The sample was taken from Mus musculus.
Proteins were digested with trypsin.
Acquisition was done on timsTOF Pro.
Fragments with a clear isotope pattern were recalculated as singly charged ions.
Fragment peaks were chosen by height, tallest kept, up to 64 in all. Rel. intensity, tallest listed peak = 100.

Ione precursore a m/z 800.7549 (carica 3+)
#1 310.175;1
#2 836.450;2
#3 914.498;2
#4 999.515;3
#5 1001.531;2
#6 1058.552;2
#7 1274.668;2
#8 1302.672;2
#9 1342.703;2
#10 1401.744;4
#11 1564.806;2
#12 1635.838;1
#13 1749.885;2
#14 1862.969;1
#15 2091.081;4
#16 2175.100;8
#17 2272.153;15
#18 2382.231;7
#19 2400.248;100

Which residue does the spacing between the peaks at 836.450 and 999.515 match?
The gap comes to 163.065. The residue that fits is tyrosine (Y), residue mass 163.063.

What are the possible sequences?
- KPPAHVFHSGPFVYANILDYK (almost certain)

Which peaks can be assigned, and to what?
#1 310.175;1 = y2
#2 836.450;2 = y7
#3 914.498;2 = b8
#4 999.515;3 = y8
#5 1001.531;2 = b9
#6 1058.552;2 = b10
#7 1274.668;2 = none
#8 1302.672;2 = b12
#9 1342.703;2 = y11
#10 1401.744;4 = b13
#11 1564.806;2 = b14
#12 1635.838;1 = b15
#13 1749.885;2 = b16
#14 1862.969;1 = b17
#15 2091.081;4 = b19
#16 2175.100;8 = y19
#17 2272.153;15 = y20
#18 2382.231;7 = none
#19 2400.248;100 = precursor

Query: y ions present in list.
y2, y7, y8, y11, y19 and y20.